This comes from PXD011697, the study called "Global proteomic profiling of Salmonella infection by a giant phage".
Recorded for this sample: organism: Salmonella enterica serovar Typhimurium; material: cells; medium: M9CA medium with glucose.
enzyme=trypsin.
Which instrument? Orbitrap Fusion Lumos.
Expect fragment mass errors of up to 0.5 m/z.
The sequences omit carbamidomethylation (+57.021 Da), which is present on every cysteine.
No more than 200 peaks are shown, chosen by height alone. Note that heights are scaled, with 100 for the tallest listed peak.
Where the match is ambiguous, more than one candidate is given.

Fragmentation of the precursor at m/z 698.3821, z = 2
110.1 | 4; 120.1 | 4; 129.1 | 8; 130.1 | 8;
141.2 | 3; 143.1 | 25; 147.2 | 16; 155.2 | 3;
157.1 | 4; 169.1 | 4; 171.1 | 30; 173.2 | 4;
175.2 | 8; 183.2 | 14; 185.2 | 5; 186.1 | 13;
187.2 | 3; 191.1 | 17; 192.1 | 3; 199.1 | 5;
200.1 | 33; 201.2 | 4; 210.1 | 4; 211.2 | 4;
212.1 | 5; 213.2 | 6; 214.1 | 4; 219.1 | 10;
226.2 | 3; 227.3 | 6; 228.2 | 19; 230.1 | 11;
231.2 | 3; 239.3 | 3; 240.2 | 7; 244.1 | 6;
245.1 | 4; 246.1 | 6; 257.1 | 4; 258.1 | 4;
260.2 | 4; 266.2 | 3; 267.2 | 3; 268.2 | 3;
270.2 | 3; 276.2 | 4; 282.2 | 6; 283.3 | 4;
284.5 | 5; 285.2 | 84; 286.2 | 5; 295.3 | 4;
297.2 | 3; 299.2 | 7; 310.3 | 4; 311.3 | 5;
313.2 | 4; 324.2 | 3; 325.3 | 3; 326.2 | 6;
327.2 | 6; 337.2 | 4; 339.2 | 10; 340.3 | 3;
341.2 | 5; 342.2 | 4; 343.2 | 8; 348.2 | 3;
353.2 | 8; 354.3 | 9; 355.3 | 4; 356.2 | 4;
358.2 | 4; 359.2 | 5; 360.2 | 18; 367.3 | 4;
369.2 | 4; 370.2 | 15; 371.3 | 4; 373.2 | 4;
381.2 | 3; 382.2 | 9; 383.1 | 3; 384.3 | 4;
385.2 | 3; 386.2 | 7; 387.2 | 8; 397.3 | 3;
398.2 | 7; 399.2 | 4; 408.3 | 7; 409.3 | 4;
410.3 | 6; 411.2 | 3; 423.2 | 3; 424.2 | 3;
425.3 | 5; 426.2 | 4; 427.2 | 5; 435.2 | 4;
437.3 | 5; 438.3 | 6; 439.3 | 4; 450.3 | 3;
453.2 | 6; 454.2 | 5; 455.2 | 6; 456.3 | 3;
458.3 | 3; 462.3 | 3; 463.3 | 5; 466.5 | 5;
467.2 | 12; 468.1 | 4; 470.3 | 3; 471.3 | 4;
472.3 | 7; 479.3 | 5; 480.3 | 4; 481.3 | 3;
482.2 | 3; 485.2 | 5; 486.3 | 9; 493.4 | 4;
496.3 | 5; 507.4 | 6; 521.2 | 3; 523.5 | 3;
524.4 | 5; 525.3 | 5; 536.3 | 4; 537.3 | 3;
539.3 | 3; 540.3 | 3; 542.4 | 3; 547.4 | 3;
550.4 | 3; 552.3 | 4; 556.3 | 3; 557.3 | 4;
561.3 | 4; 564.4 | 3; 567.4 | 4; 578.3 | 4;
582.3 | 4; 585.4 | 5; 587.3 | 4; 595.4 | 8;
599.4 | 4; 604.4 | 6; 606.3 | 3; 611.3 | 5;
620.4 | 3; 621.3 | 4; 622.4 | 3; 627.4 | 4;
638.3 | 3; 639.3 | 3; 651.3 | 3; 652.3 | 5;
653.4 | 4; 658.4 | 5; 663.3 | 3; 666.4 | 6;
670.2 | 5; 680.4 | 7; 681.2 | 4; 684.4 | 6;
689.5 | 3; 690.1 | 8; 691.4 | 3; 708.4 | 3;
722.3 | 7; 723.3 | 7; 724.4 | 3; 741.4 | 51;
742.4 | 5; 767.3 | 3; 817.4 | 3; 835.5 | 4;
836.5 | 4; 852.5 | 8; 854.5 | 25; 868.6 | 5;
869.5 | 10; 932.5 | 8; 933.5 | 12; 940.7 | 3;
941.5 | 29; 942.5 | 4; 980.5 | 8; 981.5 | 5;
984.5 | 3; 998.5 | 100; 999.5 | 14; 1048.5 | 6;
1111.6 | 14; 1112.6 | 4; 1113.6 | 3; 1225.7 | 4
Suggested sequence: VANLGSLGD[Dehydrated]QVNVK - 80%
Measured neutral mass: 1394.750 Da
Fragment matches:
ion	m/z
y1-H2O	129.1
a2	143.1
y1	147.2
b2	171.1
y2-H2O	228.2
y2	246.1
b3-H2O	267.2
b3-NH3	268.2
b3	285.2
y3-NH3	343.2
y3	360.2
a4	370.2
b4-NH3	381.2
b4	398.2
a5	427.2
b5-H2O	437.3
b5-NH3	438.3
b5	455.2
b6-NH3	525.3
y5	587.3
y7	741.4
y7 iso1	742.4
y8-H2O	836.5
y8	854.5
y9	941.5
y9 iso1	942.5
y10-H2O	980.5
y10	998.5
y10 iso1	999.5
y11	1111.6
y11 iso1	1112.6